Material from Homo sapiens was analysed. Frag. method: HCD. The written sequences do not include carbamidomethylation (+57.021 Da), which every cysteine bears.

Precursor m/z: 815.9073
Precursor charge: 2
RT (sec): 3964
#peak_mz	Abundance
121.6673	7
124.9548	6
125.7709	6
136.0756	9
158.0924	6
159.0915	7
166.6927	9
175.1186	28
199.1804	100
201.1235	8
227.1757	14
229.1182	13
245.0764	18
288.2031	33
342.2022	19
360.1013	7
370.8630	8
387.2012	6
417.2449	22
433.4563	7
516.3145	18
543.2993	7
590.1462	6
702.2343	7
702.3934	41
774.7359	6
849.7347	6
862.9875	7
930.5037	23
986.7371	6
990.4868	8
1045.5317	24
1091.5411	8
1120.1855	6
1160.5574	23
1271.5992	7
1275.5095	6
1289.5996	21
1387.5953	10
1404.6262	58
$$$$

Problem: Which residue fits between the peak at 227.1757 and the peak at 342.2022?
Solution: Difference 115.0265, in line with aspartate (D) (residue mass 115.0269).

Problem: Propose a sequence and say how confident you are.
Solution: LLDEDDDLWVELR
Reliability: 99%

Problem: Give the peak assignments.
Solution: 158.0924 y1-NH3, 159.0915 imm(W), 175.1186 y1, 199.1804 a2, 201.1235 LD-CO internal, 227.1757 b2, 229.1182 LD internal, 245.0764 DE internal, 288.2031 y2, 342.2022 b3, 360.1013 DED internal, 417.2449 y3, 516.3145 y4, 702.3934 y5, 930.5037 y7, 1045.5317 y8, 1160.5574 y9, 1271.5992 y10-H2O, 1289.5996 y10, 1387.5953 y11-NH3, 1404.6262 y11